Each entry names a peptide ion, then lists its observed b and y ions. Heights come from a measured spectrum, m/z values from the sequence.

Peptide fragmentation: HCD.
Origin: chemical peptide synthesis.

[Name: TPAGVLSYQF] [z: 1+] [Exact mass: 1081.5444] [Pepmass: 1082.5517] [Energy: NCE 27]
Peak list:
199.11: 6% = b(2)
270.14: 6% = b(3)
294.14: 18% = y(2)
327.17: 30% = b(4)
426.23: 100% = b(5)
457.21: 12% = y(3)
539.32: 84% = b(6)
544.24: 5% = y(4)
626.35: 38% = b(7)
657.32: 19% = y(5)
756.39: 3% = y(6)
789.41: 32% = b(8)
813.41: 9% = y(7)
884.45: 4% = y(8)
917.47: 46% = b(9)
981.50: 13% = y(9)
//

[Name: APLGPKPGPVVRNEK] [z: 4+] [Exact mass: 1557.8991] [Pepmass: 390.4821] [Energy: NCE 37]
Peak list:
147.11: 49% = y(1)
169.10: 19% = b(2)
390.20: 12% = y(3)
421.25: 43% = y(7)²⁺
426.58: 8% = y(12)³⁺
449.76: 41% = y(8)²⁺
498.29: 63% = y(9)²⁺
546.30: 13% = y(4)
562.33: 15% = y(10)²⁺
639.37: 15% = y(12)²⁺
645.37: 39% = y(5)
744.44: 24% = y(6)
744.44: 24% = y(14)²⁺
841.49: 19% = y(7)
898.51: 54% = y(8)
995.56: 100% = y(9)
//

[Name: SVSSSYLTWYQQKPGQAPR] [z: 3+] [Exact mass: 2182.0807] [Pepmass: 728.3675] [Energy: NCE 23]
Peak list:
175.12: 9% = y(1)
187.11: 40% = b(2)
274.14: 7% = b(3)
343.21: 3% = y(3)
505.28: 6% = y(9)²⁺
586.81: 11% = y(10)²⁺
611.27: 3% = b(6)
625.34: 17% = y(6)
679.85: 15% = y(11)²⁺
724.35: 77% = b(7)
730.38: 39% = y(12)²⁺
786.92: 28% = y(13)²⁺
868.45: 25% = y(14)²⁺
911.97: 17% = y(15)²⁺
955.48: 18% = y(16)²⁺
956.47: 9% = b(17)²⁺
999.00: 100% = y(17)²⁺
//

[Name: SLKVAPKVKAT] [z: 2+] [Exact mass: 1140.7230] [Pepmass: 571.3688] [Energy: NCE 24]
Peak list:
120.07: 4% = y(1)
191.10: 8% = y(2)
201.12: 9% = b(2)
319.20: 18% = y(3)
329.22: 19% = b(3)
412.27: 4% = b(8)²⁺
418.27: 6% = y(4)
428.29: 50% = b(4)
471.31: 88% = y(9)²⁺
476.32: 65% = b(9)²⁺
499.32: 43% = b(5)
511.84: 100% = b(10)²⁺
527.85: 6% = y(10)²⁺
546.36: 2% = y(5)
596.38: 2% = b(6)
643.41: 49% = y(6)
714.45: 53% = y(7)
724.47: 4% = b(7)
813.52: 46% = y(8)
823.54: 13% = b(8)
941.61: 12% = y(9)
951.63: 7% = b(9)
1022.67: 1% = b(10)
//

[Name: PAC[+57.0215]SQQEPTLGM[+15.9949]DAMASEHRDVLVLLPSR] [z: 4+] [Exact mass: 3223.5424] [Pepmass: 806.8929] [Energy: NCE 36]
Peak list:
169.10: 50% = b(2)
175.12: 100% = y(1)
329.13: 57% = b(3)
359.20: 49% = y(3)
416.16: 21% = b(4)
472.29: 28% = y(4)
544.22: 33% = b(5)
585.37: 31% = y(5)
652.89: 53% = y(11)²⁺
672.28: 43% = b(6)
684.44: 23% = y(6)
796.45: 46% = y(14)²⁺
801.32: 79% = b(7)
808.75: 12% = y(22)³⁺
861.97: 25% = y(15)²⁺
896.59: 15% = y(8)
897.49: 40% = y(16)²⁺
955.00: 26% = y(17)²⁺
999.42: 17% = b(9)
1011.62: 18% = y(9)
1057.03: 37% = y(19)²⁺
1113.57: 21% = y(20)²⁺
1212.62: 12% = y(22)²⁺
//

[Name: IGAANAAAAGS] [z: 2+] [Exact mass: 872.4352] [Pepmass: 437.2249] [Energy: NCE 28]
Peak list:
106.05: 76% = y(1)
163.07: 100% = y(2)
171.11: 40% = b(2)
234.11: 17% = y(3)
242.15: 19% = b(3)
305.15: 10% = y(4)
313.19: 7% = b(4)
376.18: 4% = y(5)
427.23: 4% = b(5)
447.22: 2% = y(6)
498.27: 19% = b(6)
569.30: 34% = b(7)
640.34: 51% = b(8)
711.38: 9% = b(9)
760.36: 2% = y(10)
768.40: 5% = b(10)
//

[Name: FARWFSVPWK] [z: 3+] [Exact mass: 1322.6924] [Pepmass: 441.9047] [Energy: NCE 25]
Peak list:
147.11: 22% = y(1)
215.63: 16% = y(3)²⁺
219.11: 5% = b(2)
333.19: 12% = y(2)
354.68: 5% = b(5)²⁺
398.20: 9% = b(6)²⁺
430.24: 100% = y(3)
529.31: 8% = y(4)
553.30: 7% = y(8)²⁺
588.82: 42% = y(9)²⁺
616.35: 19% = y(5)
795.39: 22% = b(6)
894.46: 7% = b(7)
//